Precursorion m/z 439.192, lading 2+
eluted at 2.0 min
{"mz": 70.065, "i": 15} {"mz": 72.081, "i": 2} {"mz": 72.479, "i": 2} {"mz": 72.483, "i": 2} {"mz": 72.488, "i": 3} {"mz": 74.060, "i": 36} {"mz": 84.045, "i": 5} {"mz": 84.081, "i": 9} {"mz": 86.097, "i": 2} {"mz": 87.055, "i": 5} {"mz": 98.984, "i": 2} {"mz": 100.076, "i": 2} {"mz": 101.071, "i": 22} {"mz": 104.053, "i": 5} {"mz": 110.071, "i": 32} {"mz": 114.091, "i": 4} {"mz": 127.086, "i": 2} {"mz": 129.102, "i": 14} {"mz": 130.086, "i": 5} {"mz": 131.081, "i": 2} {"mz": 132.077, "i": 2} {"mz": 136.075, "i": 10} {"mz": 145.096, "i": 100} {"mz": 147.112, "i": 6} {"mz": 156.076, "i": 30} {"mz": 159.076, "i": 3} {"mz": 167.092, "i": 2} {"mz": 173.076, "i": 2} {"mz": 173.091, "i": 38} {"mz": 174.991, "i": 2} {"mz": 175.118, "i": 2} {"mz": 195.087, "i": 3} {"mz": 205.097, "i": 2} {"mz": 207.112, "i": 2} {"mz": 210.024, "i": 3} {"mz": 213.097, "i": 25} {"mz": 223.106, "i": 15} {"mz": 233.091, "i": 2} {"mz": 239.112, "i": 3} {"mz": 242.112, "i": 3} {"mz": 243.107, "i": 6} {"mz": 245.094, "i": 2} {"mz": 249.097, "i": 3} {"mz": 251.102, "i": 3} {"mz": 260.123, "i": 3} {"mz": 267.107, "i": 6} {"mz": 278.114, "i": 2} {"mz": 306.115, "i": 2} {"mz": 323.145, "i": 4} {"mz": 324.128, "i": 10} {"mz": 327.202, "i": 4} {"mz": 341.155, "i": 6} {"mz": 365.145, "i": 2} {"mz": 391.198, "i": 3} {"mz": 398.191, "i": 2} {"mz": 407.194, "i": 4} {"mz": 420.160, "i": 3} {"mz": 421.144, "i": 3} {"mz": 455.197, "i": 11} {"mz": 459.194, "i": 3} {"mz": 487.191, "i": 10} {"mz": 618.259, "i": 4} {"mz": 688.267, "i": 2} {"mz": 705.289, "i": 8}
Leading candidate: TASYNQGH
Probability correct: 99%
Modified residues: none; Calculated mass: 876.3726 Da; Protein: Uncharacterized protein (NITMOv2_4475, A0A0K2GIZ3); Position in protein: 211-218; Precursor neutral mass: 876.369 Da; Stretches of unproven order: T1-A2
Marked peaks:
156.076,y(1)
213.097,y(2)
341.155,y(3)
455.197,y(4)
618.259,y(5)
705.289,y(6)
173.091,b(2)
260.123,b(3)
195.087,y(2)-H2O
323.145,y(3)-H2O
324.128,y(3)-NH3
688.267,y(6)-NH3
242.112,b(3)-H2O
74.060,a(1)
145.096,a(2)
131.081,AS-CO internal
159.076,AS internal
223.106,SY-CO internal
233.091,SY-H2O internal
243.107,NQ internal
251.102,SY internal
278.114,YN internal
365.145,SYN internal
84.045,immonium Q-NH3
87.055,immonium N
101.071,immonium Q
110.071,immonium H
136.075,immonium Y

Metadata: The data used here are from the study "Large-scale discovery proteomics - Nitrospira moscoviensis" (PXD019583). Sample species: Nitrospira moscoviensis. Sample details: run type: fraction series; strain: M-1; genome: NZ_CP011801.1; material: cells; medium: NOB mineral salts medium with nitrite; setting: membrane bioreactor, steady state; extract: soluble protein fraction, high pH reversed-phase fractionated; fraction: high pH fraction 1. The protease here was trypsin. The instrument used was Q Exactive.